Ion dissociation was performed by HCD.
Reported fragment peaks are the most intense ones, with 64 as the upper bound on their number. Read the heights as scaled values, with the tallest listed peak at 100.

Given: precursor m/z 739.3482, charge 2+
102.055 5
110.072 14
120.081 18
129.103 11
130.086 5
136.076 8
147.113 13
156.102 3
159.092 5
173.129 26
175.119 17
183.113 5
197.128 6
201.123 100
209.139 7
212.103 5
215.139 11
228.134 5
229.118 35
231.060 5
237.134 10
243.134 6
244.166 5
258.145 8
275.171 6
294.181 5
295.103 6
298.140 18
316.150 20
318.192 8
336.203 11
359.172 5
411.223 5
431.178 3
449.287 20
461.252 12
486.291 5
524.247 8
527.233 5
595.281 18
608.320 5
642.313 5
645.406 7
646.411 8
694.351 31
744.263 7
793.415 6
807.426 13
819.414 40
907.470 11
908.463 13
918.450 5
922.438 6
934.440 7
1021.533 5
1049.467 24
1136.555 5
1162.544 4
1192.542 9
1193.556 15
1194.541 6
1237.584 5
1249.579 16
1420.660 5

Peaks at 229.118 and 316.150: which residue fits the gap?
A gap of 87.032 fits serine (S), residue mass 87.032.

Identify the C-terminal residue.
Lysine (K).

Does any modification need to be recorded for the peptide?
Nope.

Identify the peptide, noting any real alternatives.
DISLDDPNFWQK - near certain

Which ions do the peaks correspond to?
| m/z | ion |
|---|---|
| 120.081 | F immonium |
| 129.103 | y1-H2O |
| 130.086 | y1-NH3 |
| 147.113 | y1 |
| 159.092 | W immonium |
| 201.123 | a2 |
| 212.103 | PN internal |
| 229.118 | b2 |
| 231.060 | DD internal |
| 258.145 | y2-NH3 |
| 275.171 | y2 |
| 298.140 | b3-H2O |
| 316.150 | b3 |
| 359.172 | PNF internal |
| 411.223 | b4-H2O |
| 431.178 | SLDD internal |
| 461.252 | y3 |
| 608.320 | y4 |
| 819.414 | y6 |
| 934.440 | y7 |
| 1049.467 | y8 |
| 1162.544 | y9 |
| 1249.579 | y10 |

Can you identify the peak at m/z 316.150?
The peak at m/z 316.150 belongs to b3, i.e. the first 3 residues (DIS), charge 1+.

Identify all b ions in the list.
b2 and b3.

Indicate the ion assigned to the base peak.
m/z: 201.123 | Ion: a2 | Description: the first 2 residues (DI), charge 1+, minus CO